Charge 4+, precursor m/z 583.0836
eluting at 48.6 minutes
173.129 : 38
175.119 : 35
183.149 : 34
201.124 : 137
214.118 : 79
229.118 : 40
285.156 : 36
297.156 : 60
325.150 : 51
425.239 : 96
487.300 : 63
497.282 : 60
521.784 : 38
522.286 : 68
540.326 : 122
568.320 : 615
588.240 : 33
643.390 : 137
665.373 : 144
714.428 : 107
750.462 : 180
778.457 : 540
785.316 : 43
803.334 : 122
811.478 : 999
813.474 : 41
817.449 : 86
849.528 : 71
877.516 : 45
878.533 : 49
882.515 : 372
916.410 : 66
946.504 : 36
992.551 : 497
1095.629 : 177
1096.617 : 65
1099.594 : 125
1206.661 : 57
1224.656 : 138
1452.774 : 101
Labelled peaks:
- 487.300: y4+
- 643.390: y6+
- 714.428: y7+
- 811.478: y8+
- 882.515: y9+
- 1095.629: y12+
- 497.282: b5+
- 568.320: b6+
- 665.373: b7+
- 778.457: b8+
- 992.551: b10+
- 1206.661: y13-NH3+
- 540.326: a6+
- 750.462: a8+
- 201.124: int(DI-CO)
- 214.118: int(GGV)
- 229.118: int(DI)
- 285.156: int(GGVA)
- 297.156: int(APAG)
- 425.239: int(PLVD)
Best match: RPSVGAPLVDIQGGVAPAGVSRPK selected as M+1
Certainty: 70%
Could also be: RPSVGAPLVDIQ[+0.9840]GGVAPAGVSRPK, 15%
The 1 Da shift has two readings: isotope or deamidation.
Taxon: Sordaria macrospora; Measured neutral mass: 2328.305 Da (M+1 peak)

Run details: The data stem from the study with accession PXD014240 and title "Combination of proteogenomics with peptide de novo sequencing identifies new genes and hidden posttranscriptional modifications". The material is from Sordaria macrospora. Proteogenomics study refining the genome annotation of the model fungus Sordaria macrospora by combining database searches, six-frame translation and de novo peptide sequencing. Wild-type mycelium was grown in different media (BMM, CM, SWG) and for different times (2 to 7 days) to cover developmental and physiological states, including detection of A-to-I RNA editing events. The sample: strain: R19027 (wild type); genotype: wild type; genome: PRJNA391581; material: mycelium; time: 7 days; medium: BMM liquid medium; method: trypsin digestion, pH 8. Enzyme: trypsin.